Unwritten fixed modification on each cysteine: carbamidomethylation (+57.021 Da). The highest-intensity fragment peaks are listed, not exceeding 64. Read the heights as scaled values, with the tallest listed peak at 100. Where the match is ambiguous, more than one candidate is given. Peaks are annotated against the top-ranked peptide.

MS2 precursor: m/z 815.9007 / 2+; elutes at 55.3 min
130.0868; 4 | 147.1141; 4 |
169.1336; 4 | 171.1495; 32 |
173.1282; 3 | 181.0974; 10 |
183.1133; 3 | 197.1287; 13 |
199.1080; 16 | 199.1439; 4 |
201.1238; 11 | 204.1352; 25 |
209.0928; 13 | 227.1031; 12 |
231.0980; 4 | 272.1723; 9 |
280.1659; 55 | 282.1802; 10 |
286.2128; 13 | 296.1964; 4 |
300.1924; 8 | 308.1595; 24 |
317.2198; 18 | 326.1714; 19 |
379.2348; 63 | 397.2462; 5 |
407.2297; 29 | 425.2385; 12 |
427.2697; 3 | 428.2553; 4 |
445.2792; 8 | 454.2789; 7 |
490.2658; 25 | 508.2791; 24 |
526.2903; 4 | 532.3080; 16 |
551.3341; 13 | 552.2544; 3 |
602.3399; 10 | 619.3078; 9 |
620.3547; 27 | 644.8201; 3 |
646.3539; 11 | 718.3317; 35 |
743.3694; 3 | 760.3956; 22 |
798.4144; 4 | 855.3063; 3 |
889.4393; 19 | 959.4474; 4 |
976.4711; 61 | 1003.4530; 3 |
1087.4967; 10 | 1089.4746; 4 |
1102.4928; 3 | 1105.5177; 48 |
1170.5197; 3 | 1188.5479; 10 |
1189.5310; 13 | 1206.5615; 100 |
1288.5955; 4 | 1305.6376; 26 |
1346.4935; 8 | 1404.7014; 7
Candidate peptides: no confident match
Observed mass: 1629.787 Da

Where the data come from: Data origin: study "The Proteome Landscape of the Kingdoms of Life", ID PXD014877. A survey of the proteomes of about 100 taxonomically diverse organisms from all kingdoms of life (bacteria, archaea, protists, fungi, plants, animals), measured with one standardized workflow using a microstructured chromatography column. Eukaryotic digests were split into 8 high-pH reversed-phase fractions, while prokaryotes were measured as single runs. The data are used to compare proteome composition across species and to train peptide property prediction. Recorded for this sample: organism: Gallus gallus; fraction: high-pH fraction 7. Proteins were subjected to digestion with trypsin. Instrument and fragmentation method: Q Exactive, HCD.